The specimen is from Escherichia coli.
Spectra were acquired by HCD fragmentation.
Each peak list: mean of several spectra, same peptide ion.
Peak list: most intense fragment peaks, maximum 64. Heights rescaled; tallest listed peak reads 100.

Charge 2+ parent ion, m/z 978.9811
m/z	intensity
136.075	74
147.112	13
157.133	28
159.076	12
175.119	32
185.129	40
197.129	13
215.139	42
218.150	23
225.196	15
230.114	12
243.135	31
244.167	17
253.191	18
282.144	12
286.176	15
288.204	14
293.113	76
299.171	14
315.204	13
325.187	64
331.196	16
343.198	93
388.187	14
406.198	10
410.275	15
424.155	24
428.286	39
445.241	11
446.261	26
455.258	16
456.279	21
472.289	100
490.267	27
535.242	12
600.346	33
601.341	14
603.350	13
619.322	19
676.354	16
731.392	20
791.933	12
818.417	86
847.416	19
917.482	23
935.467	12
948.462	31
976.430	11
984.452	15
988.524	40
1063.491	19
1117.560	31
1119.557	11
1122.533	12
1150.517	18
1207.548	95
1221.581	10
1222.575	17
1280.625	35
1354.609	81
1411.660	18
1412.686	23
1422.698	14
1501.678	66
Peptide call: AITGIFFGSDTGNTEN[Deamidated]IAK
Match probability: 99%
Modifications: deamidation on N16
Chemical formula: C86H133N21O31
Calculated mass: 1955.9476 Da
Bonds covered: 14 of 18
Assigned peaks: 147.112 is y1, 218.150 is y2, 446.261 is y4, 676.354 is y6, 847.416 is y8, 948.462 is y9, 1063.491 is y10, 1150.517 is y11, 1207.548 is y12, 1354.609 is y13, 1501.678 is y14, 185.129 is b2, 286.176 is b3, 343.198 is b4, 456.279 is b5, 603.350 is b6, 325.187 is b4-H2O, 157.133 is a2, 315.204 is a4, 428.286 is a5